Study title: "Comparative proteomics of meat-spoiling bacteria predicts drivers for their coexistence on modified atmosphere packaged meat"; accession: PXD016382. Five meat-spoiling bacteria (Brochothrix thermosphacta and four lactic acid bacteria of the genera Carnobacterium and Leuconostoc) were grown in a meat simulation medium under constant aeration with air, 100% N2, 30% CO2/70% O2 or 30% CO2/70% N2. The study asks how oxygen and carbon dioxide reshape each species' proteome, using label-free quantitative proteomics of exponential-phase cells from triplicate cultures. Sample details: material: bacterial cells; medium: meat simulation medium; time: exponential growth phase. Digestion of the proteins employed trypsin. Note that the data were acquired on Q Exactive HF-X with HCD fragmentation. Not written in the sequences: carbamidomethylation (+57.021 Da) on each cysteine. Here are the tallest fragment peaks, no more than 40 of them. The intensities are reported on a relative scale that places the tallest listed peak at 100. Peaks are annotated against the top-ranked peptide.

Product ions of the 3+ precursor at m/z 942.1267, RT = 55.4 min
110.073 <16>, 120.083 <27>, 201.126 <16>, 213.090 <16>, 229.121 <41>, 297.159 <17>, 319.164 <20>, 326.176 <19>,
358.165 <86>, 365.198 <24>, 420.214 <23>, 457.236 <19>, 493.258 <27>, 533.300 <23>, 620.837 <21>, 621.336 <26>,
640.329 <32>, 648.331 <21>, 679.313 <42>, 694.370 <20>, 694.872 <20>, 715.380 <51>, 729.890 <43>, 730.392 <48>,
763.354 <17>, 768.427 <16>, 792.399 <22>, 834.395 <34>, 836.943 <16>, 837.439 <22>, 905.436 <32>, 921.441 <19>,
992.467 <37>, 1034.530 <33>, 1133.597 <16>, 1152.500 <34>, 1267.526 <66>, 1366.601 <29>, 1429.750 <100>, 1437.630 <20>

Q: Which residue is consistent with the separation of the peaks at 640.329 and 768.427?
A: The step is 128.098; lysine (K) has residue mass 128.095 and matches it.

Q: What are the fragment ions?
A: {"y12": 1267.526, "b13^2 13C": 730.392, "b13^2": 729.890, "DL internal": 229.121, "y10": 992.467, "y11": 1152.500, "y8": 834.395, "y9": 905.436, "b6": 640.329, "y13": 1366.601, "imm. F": 120.083, "b5": 493.258, "b11^2 13C": 621.336, "b4": 365.198, "y4": 420.214, "y5": 533.300, "b15^2 13C": 837.439, "b11^2": 620.837, "y6": 648.331, "b12^2 13C": 694.872, "b12^2": 694.370, "y14": 1437.630, "y3": 319.164, "PDL internal": 326.176, "y7": 763.354, "PD internal": 213.090, "b7": 768.427, "b15^2": 836.943, "imm. H": 110.073, "DL-CO internal": 201.126}

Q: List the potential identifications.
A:
- GAVHQFKPDLFFAVDCSAADDLTGDK 0.99

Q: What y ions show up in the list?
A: y3, y4, y5, y6, y7, y8, y9, y10, y11, y12, y13 and y14.

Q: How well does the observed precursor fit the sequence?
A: Calculated m/z 942.1131 implies an error of +14.5 ppm.

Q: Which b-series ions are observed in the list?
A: b4, b5, b6, b7, b11, b12, b13 and b15.

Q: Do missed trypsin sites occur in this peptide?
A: The peptide contains none.